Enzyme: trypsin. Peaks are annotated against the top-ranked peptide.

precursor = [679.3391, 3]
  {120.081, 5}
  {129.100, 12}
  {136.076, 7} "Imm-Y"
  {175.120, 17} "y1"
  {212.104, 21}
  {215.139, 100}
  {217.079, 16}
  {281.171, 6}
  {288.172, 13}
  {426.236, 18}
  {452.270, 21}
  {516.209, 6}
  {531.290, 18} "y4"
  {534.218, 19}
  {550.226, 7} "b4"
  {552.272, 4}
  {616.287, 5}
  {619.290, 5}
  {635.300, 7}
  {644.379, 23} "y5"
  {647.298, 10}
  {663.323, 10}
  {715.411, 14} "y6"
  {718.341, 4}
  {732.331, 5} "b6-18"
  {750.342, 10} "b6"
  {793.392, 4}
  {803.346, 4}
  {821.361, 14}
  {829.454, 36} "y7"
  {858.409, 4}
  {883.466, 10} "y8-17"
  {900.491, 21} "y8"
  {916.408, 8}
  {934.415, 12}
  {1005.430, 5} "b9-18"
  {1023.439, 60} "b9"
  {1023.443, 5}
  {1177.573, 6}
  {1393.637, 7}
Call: YRDDLSASDLANAINEIR
Conf.: confident
Calculated mass: 2034.9970 Da | Precursor error: -0.8 ppm | Intensity explained: 40% | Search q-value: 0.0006 | Precursor neutral mass: 2034.995 Da | Specificity: one end was not made by the enzyme | Order taken from the database: Y1-D4, L5-S6, A7-D9, N15-I17